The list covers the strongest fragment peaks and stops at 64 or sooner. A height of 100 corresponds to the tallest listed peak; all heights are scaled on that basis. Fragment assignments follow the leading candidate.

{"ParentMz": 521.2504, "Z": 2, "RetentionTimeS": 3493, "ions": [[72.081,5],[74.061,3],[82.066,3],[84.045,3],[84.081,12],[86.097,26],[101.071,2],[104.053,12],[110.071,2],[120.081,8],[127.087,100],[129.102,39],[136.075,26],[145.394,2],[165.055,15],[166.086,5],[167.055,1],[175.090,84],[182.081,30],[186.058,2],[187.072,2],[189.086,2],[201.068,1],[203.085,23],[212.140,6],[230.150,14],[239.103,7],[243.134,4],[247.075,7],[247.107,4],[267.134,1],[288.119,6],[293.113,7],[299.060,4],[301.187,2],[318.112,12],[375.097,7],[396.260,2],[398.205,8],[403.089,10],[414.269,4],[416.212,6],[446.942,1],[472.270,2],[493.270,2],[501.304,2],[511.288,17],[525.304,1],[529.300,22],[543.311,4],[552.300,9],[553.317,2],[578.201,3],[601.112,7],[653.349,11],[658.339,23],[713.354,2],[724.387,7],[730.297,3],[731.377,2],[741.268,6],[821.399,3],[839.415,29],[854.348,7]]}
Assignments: 74.06 [imm(T)], 84.05 [imm(E-H2O)], 84.08 [imm(K-NH3)], 86.10 [imm(L/I)], 104.05 [imm(M)], 136.08 [imm(Y)], 175.09 [a2], 182.08 [y1], 187.07 [DA internal], 203.09 [b2], 212.14 [TK-H2O internal], 230.15 [TK internal], 243.13 [LE internal], 247.08 [MD internal], 288.12 [DAT internal], 293.11 [y2-H2O], 301.19 [ATK internal], 318.11 [b3], 414.27 [ATKL internal], 416.21 [DATK internal], 552.30 [y4], 653.35 [y5], 724.39 [y6], 731.38 [b7], 821.40 [y7-H2O], 839.42 [y7]
Ranking:
1. AMDATKLEY (prob. 99%)
Precursor error: +1.3 ppm; Share of listed intensity explained: 51%; Cleavages seen: 6 of 8; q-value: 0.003; Organism: Homo sapiens; Residues the ladder does not order: A1-M2, K6-L7

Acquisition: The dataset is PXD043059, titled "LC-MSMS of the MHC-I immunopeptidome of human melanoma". Biological source: Homo sapiens. The sample: extract: MHC class I immunoprecipitated peptides. Protease digestion: not performed. Spectra were acquired on orbitrap.